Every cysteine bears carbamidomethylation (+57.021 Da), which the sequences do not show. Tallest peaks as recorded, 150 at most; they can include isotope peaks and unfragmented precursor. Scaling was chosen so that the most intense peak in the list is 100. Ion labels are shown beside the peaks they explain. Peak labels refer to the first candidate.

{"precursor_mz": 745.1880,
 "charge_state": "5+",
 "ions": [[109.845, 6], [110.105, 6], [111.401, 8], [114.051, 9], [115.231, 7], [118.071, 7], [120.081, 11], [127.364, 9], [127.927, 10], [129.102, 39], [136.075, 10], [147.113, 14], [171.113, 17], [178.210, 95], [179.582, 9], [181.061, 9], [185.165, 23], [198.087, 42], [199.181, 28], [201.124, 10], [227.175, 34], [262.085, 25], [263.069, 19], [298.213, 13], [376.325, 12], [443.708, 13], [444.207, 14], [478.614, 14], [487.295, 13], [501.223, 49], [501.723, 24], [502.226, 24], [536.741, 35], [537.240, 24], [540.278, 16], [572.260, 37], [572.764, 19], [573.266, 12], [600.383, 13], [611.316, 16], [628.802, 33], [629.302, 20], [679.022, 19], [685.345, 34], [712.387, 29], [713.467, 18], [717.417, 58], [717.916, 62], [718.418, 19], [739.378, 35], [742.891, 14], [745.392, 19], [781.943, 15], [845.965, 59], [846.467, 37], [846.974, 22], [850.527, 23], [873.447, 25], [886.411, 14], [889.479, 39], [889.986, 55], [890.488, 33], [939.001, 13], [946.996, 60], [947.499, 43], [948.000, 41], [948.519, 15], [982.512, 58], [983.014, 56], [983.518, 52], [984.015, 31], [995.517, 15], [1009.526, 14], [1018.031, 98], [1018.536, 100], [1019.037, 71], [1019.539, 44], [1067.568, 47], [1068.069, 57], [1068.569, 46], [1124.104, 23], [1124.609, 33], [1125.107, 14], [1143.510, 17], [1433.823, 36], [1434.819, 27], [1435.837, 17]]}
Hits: none found

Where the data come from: The analysed material came from Borreliella burgdorferi. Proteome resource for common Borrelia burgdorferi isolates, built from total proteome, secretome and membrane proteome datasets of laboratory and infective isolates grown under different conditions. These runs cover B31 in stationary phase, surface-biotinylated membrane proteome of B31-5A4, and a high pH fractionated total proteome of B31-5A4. Sample conditions: run type: fraction series; strain: B31-5A4; extract: total proteome, high pH reversed-phase fractionation; fraction: fraction 8.